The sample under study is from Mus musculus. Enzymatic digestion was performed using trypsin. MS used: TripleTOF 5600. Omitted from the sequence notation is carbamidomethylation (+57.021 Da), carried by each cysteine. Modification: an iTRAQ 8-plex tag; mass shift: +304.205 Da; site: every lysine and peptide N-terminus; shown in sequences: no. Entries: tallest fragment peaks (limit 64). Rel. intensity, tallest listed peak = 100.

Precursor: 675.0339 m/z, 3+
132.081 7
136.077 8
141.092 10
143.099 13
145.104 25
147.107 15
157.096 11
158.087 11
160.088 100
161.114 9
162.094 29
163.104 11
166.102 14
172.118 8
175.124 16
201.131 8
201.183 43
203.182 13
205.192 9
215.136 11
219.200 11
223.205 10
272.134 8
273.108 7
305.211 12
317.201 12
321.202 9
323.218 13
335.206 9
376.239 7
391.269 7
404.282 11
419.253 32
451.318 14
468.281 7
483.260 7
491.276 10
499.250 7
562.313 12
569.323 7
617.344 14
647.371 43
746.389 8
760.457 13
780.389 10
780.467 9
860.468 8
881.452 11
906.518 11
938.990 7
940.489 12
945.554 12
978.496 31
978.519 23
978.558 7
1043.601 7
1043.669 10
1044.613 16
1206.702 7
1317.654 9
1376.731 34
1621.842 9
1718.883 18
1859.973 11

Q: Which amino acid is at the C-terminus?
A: Arginine (R).

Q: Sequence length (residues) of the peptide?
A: 14 residues.

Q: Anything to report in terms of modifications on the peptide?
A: None.

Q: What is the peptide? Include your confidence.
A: NLDIERPTYTNLNR [firm, 99%]

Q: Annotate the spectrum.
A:
immonium Y: 136.077
y(2)-NH3: 272.134
cleaved tag: 305.211
b(1): 419.253
y(5): 617.344
b(3): 647.371
y(12) 2+: 746.389
b(4): 760.457
y(6): 780.389
y(7): 881.452
y(8): 978.496
y(11): 1376.731
b(11): 1621.842

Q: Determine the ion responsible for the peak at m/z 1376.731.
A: mz=1376.731; ion=y(11); description=the last 11 residues (IERPTYTNLNR), charge 1+

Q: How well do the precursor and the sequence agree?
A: -0.1 ppm, based on a calculated m/z of 675.0340.